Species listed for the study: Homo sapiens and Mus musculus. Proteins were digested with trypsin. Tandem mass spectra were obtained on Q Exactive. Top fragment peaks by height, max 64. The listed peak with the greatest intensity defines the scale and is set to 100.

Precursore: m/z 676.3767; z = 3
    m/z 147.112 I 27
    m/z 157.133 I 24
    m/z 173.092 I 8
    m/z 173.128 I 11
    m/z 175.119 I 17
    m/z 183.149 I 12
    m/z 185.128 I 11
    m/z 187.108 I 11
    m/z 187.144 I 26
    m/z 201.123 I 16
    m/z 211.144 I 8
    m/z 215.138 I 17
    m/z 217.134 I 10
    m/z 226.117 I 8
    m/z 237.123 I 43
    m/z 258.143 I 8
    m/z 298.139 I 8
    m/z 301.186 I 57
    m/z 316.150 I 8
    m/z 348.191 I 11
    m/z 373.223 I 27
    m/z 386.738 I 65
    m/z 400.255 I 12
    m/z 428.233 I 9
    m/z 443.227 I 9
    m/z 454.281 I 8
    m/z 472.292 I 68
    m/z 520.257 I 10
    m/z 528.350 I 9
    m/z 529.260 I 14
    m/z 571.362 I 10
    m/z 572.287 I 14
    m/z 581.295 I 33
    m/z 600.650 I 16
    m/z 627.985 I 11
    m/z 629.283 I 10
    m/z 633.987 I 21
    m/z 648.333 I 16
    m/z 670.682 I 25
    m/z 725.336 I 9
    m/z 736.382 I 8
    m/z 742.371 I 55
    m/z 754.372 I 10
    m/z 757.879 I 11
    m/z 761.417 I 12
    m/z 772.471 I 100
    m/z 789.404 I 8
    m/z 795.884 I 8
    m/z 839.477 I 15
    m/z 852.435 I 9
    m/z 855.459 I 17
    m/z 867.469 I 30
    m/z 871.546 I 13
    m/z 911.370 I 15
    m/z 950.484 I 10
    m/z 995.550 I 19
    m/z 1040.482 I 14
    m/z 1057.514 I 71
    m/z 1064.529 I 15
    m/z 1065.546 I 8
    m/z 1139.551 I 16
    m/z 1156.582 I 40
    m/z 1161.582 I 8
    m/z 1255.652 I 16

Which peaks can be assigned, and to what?
147.112 → y1
173.128 → int. LS-CO
187.108 → y2-NH3
201.123 → int. LS
298.139 → int. LSD-H2O
301.186 → y3
316.150 → int. LSD
373.223 → int. PFK
386.738 → y7++
400.255 → y4
428.233 → b8++
443.227 → b4
472.292 → int. VPFK
520.257 → b10-H2O++
528.350 → y5
529.260 → b10++
629.283 → b6
742.371 → b7
772.471 → y7
855.459 → b8
871.546 → y8
1040.482 → b10-NH3
1057.514 → b10
1139.551 → b11-NH3
1156.582 → b11
1255.652 → b12

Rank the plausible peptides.
KAQDEGLLSDVVPFKVPGK - 0.99

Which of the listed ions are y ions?
y1, y3, y4, y5, y7 and y8.

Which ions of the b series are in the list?
b4, b6, b7, b8, b10, b11 and b12.

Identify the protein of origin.
Trifunctional enzyme subunit beta, mitochondrial (HADHB, P55084, Homo sapiens), residues 254 to 272.